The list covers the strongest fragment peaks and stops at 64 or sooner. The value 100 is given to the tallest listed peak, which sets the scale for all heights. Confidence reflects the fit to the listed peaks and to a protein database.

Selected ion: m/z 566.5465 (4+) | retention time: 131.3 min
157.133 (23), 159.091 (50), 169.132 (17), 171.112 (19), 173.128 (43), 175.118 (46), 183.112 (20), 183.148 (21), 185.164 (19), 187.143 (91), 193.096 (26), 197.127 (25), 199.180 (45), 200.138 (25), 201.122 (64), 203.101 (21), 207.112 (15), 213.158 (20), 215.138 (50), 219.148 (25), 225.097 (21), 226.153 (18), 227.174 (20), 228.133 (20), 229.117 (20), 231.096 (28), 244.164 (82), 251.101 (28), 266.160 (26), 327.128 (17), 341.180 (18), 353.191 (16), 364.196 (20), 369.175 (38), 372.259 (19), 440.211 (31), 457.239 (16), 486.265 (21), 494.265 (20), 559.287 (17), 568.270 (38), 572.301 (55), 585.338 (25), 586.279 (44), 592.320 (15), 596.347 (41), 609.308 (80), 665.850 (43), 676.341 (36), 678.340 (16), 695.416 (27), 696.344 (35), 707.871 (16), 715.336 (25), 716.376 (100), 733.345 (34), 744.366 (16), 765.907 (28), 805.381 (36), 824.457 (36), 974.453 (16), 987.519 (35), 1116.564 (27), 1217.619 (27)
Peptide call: QGSLAEFVTLTEYEVSHKPK [99%]
Elemental formula: C102H159N25O33
Precursor error: +1.6 ppm
Share of listed intensity explained: 61%
Ions assigned: 716.38 (y12^2+) | 187.14 (int TL-CO) | 244.16 (y2) | 609.31 (y10^2+) | 201.12 (int SL) | 215.14 (int TL) | 586.28 (b6) | 665.85 (y11^2+) | 173.13 (int SL-CO) | 596.35 (y5) | 568.27 (b6-H2O) | 369.18 (b4-NH3) | 824.46 (y7) | 987.52 (y8) | 733.35 (b7) | 440.21 (b5-NH3) | 231.10 (int TE) | 765.91 (y13^2+) | 1116.56 (y9) | 1217.62 (y10) | 695.42 (y6) | 266.16 (int HK) | 197.13 (int TL-H2O) | 715.34 (b7-H2O) | 203.10 (int TE-CO) | 225.10 (int SH) | 494.27 (y8^2+) | 183.11 (int SL-H2O) | 229.12 (int EV) | 372.26 (y3) | 226.15 (y2-H2O) | 457.24 (b5) | 353.19 (int SHK)

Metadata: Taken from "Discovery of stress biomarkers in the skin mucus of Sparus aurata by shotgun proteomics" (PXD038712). Source organism: Sparus aurata. Sample details: material: skin mucus; treatment: hypoxia. The proteins had been digested by trypsin. Source instrument: Q Exactive.